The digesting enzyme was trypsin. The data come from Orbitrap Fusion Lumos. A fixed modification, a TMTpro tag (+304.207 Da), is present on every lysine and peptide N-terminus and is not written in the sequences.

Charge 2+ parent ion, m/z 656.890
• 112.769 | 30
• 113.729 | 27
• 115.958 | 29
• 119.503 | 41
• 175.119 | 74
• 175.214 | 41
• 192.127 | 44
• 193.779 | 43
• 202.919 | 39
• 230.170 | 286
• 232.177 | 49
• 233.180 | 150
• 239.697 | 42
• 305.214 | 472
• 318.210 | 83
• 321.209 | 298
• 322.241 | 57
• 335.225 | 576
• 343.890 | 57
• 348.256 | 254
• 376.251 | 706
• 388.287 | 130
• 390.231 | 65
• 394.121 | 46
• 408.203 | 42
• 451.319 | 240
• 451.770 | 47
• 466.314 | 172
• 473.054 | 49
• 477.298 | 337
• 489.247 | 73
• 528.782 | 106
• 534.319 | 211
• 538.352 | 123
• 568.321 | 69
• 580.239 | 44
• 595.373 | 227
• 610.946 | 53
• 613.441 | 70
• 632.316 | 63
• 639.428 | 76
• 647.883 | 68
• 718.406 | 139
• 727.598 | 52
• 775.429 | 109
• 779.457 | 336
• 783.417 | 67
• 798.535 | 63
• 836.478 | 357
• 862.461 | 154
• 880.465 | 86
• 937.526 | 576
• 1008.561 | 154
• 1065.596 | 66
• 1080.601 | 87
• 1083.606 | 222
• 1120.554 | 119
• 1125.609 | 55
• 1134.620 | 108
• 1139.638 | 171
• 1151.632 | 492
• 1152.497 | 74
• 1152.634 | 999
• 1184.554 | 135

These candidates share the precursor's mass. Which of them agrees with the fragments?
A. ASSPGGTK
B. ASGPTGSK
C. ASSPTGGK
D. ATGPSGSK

Answer: D
Matched b and y ions by option: 4 for A, 8 for B, 4 for C and 13 for D.

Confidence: almost certain
Annotation:
- 451.319: y1
- 538.352: y2
- 595.373: y3
- 779.457: y5
- 390.231: y5++
- 836.478: y6
- 937.526: y7
- 376.251: b1
- 477.298: b2
- 534.319: b3
- 718.406: b5
- 775.429: b6
- 862.461: b7
- 348.256: a1
- 647.883: parent-H2O++
- 305.214: intact tag